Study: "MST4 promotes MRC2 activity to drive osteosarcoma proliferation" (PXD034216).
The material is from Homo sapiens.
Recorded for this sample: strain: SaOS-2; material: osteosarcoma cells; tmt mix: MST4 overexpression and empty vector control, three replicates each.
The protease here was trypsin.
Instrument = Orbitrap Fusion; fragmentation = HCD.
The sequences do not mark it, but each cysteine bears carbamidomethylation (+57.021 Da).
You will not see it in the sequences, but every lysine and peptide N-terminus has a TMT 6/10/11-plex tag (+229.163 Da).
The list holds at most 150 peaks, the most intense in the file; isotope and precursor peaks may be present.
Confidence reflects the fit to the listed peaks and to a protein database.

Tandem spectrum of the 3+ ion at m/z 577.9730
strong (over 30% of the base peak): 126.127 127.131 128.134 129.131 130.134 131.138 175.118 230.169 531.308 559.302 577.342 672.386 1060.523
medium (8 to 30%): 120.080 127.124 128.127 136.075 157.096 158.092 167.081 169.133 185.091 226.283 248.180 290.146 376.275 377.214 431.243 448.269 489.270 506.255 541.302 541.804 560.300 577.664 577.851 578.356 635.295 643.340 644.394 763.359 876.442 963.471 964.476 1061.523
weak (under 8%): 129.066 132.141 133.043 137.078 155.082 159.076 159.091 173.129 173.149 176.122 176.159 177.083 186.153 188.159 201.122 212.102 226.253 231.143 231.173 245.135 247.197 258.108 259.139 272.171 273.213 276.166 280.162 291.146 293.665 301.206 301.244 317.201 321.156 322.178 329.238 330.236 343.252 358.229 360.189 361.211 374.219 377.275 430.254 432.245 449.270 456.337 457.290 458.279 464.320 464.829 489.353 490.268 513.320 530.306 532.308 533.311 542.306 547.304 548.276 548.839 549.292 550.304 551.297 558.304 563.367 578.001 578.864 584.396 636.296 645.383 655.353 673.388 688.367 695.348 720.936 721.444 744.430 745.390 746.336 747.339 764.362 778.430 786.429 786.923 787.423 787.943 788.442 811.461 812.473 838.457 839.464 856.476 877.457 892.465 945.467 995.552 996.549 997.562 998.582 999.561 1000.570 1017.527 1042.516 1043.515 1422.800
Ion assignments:
559.302	b4
130.134	tag reporter
230.169	intact tag
131.138	tag reporter
129.131	tag reporter
126.127	tag reporter
128.134	tag reporter
127.131	tag reporter
531.308	a4
175.118	y1
1060.523	y9
672.386	b5
128.127	tag reporter
431.243	b3
963.471	y8
127.124	tag reporter
763.359	y6
560.300	b4 isotope
635.295	y5
644.394	a5
185.091	int(PS)
1061.523	y9 isotope
876.442	y7
506.255	y4
157.096	int(PS-CO)
158.092	y1-NH3
167.081	int(PS-H2O)
377.214	y3
964.476	y8 isotope
838.457	b7-H2O
231.173	intact tag isotope
746.336	y6-NH3
856.476	b7
839.464	b7-H2O isotope
1043.515	y9-H2O isotope
317.201	b1
432.245	b3 isotope
259.139	y2-NH3
1042.516	y9-H2O
276.166	y2
532.308	a4 isotope
374.219	b2
673.388	b5 isotope
176.122	y1 isotope
360.189	y3-NH3
764.362	y6 isotope
636.296	y5 isotope
132.141	tag reporter isotope
173.129	int(SL-CO)
945.467	y8-H2O
747.339	y6-NH3 isotope
201.122	int(SL)
655.353	b5-NH3
258.108	int(QE)
533.311	a4 2nd isotope
Candidate peptides: {"SGGQLPSLQEETTR": 0.99}
Precursor mass error: -1.7 ppm; Intensity explained: 63%; Bonds covered: 13 of 13; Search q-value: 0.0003; Species: Homo sapiens; Observed mass: 1730.897 Da